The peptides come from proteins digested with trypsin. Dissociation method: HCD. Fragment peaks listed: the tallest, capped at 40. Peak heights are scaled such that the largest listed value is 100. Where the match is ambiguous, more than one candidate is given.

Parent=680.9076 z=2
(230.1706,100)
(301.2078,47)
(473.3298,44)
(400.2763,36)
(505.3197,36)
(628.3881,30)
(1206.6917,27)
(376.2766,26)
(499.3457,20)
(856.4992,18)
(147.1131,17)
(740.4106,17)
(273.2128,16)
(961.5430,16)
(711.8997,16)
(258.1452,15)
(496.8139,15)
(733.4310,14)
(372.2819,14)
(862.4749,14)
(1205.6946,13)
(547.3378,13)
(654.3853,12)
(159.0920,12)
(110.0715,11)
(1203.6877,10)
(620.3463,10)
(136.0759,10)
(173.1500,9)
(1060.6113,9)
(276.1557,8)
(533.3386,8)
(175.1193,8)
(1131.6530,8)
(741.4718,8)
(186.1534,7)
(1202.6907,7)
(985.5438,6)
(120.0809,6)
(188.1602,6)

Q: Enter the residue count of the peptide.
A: 8 residues long.

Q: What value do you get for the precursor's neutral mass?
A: The neutral mass is 1359.801 Da, from (m/z − 1.00728) × 2.

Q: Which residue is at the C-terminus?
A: K, that is, lysine.

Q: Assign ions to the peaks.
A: [(376.2766, "y(1) +K(tmt)"), (505.3197, "y(2) +E"), (620.3463, "y(3) +D"), (733.4310, "y(4) +L"), (862.4749, "y(5) +E"), (961.5430, "y(6) +V"), (1060.6113, "y(7) +V"), (301.2078, "b(1) +(tmt)-A"), (400.2763, "b(2) +V"), (499.3457, "b(3) +V"), (628.3881, "b(4) +E"), (741.4718, "b(5) +L"), (856.4992, "b(6) +D"), (985.5438, "b(7) +E"), (273.2128, "a(1)"), (372.2819, "a(2)"), (230.1706, "whole tag")]

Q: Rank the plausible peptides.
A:
#1 (tmt)-AVVELDEK(tmt) (confidence 99%)

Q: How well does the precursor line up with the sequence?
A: Theoretical m/z = 680.9080, thus error = -0.6 ppm.